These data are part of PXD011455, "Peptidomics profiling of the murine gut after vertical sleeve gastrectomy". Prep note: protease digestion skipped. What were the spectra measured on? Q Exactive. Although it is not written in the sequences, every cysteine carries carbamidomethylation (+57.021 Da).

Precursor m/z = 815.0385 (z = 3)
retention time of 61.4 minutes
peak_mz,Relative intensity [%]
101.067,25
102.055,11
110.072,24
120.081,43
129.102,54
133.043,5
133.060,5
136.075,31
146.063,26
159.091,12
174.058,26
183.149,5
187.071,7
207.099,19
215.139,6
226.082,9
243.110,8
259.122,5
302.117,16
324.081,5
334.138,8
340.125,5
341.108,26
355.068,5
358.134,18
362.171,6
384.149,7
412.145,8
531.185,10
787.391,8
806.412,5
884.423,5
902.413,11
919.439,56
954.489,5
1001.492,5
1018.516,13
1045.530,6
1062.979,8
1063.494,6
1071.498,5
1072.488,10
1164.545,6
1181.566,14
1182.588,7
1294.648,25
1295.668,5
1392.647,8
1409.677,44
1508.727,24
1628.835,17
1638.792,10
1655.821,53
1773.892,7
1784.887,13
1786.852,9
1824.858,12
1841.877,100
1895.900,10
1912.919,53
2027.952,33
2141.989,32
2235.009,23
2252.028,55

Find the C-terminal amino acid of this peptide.
Asparagine [N].

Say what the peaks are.
133.060 → y(1) +N
919.439 → y(8)
1018.516 → y(9) +V
1181.566 → y(10) +Y
1294.648 → y(11) +L
1409.677 → y(12) +D
1655.821 → y(14) +FV
1841.877 → y(16) +GE
1912.919 → y(17) +A
2027.952 → y(18) +D
2141.989 → y(19) +N
1071.498 → y(19)(2+)
174.058 → b(1) +(ac)-M
302.117 → b(2) +Q
531.185 → b(4) +ND
902.413 → y(8)-NH3
1001.492 → y(9)-NH3
1164.545 → y(10)-NH3
1392.647 → y(12)-NH3
1638.792 → y(14)-NH3
884.423 → y(15)-NH3(2+)
1824.858 → y(16)-NH3
1895.900 → y(17)-NH3
1062.979 → y(19)-NH3(2+)
2252.028 → y(20)-H2O
146.063 → a(1)
187.071 → int. DA
243.110 → int. QN
334.138 → int. GEF
358.134 → int. QND
362.171 → int. FVD
102.055 → Imm-E
120.081 → Imm-F
133.043 → Imm-C(cam)
136.075 → Imm-Y

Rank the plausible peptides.
(ac)-MQNDAGEFVDLYVPRKCSASN
Match confidence: firm
Other possibilities: -

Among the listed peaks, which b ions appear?
b1, b2 and b4.